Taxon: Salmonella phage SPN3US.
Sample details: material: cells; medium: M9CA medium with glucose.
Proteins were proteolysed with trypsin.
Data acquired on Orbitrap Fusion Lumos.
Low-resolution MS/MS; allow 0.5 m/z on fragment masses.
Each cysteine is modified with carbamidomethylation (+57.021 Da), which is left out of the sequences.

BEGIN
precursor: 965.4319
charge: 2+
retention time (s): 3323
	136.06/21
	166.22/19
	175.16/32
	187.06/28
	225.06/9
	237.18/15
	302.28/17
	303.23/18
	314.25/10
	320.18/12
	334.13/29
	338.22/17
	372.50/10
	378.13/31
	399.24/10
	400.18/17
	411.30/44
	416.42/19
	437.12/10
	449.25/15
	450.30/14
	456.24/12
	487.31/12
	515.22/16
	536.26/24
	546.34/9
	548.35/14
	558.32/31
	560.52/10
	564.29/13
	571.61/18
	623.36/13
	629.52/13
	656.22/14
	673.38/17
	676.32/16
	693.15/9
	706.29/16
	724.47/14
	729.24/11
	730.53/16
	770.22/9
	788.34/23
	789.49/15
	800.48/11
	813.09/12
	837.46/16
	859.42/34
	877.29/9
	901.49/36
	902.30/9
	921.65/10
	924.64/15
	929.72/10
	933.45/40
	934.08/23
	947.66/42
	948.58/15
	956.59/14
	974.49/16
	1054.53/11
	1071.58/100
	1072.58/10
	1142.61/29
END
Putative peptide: [-18.0106]-ELGEM[+15.9949]DDAPDENEALKR
Estimated probability: 0.75
Precursor neutral mass: 1928.849 Da
Peak identities: y1 175.16, b2 225.06, y2 303.23, b4 411.30, y3 416.42, y4 487.31, b5 558.32, y11++ 629.52, b6 673.38, y6 730.53, b7 788.34, b8 859.42, y8 974.49, y9 1071.58, y9 isotope 1072.58, y10 1142.61